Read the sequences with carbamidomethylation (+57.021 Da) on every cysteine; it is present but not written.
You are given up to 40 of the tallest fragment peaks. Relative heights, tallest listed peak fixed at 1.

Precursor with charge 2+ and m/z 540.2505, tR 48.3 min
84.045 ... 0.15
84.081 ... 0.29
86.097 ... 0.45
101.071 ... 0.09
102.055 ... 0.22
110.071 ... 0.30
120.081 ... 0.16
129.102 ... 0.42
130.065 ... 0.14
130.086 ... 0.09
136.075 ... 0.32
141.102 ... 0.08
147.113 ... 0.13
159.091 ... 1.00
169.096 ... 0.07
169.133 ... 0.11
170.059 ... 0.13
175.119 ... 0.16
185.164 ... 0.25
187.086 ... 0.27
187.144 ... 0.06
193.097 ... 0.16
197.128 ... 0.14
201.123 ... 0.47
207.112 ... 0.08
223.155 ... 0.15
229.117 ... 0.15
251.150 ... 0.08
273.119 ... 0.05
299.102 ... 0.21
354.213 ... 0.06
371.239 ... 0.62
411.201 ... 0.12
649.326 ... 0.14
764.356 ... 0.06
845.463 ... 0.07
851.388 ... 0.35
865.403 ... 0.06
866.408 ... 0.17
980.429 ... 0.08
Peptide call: VESDYDPVR
Match confidence: 90%
Formula: C46H70N12O18 | Precursor error: -6.2 ppm | Intensity explained: 34% | Protein: ECE (MEDL_6329, A0A8S3QAV0) | Protein positions: 411-419 | Neutral mass: 1078.486 Da | Residues whose order the peaks leave open: Y5-D6, P7-V8
Ion assignments:
- Imm-E-H2O, 84.045
- Imm-E, 102.055
- Imm-Y, 136.075
- y1, 175.119
- a2, 201.123
- b2, 229.117
- y3-NH3, 354.213
- y3, 371.239
- y5, 649.326
- y6, 764.356
- y7, 851.388
- y8, 980.429

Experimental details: Source species: Mytilus edulis. Conditions of this sample: material: digestive gland mitochondria; extract: phosphoprotein enrichment; treatment: hypoxia-reoxygenation (10 min anoxia, 15 min reoxygenation). Peptides were generated by digestion with trypsin. Measured on Q Exactive.